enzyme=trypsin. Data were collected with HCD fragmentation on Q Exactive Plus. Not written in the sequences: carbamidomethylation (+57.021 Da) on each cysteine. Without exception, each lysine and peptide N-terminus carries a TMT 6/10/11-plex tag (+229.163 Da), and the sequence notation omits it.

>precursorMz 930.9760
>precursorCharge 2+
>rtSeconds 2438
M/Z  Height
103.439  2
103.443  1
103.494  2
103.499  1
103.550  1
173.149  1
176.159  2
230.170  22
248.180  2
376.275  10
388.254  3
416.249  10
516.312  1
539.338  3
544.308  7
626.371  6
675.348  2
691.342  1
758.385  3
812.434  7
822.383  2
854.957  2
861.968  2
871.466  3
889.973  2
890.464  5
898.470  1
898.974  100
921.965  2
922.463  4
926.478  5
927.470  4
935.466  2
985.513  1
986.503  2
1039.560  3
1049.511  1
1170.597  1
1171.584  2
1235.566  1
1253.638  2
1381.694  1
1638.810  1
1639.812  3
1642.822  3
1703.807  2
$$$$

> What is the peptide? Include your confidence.
WQM(+15.99)MINGESYK
Confidence: 90%
Runners-up: WQMM(+15.99)INGESYK (5%)

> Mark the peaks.
* 376.275 = y1
* 539.338 = y2
* 626.371 = y3
* 812.434 = y5
* 926.478 = y6
* 1039.560 = y7
* 1170.597 = y8
* 416.249 = b1
* 544.308 = b2
* 691.342 = b3
* 822.383 = b4
* 935.466 = b5
* 1049.511 = b6
* 1235.566 = b8
* 1253.638 = y9-CH4SO
* 1381.694 = y10-CH4SO
* 758.385 = b4-CH4SO
* 871.466 = b5-CH4SO
* 985.513 = b6-CH4SO
* 388.254 = a1
* 516.312 = a2
* 898.974 = prec-CH4SO 2+
* 921.965 = prec-H2O 2+
* 922.463 = prec-NH3 2+
* 230.170 = intact tag

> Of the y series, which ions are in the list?
y1, y2, y3, y5, y6, y7 and y8.

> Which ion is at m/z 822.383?
The signal at m/z 822.383 is annotated b4: the first 4 residues (WQMM), charge 1+.

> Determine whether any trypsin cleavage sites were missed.
Zero.

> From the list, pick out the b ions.
b1, b2, b3, b4, b5, b6 and b8.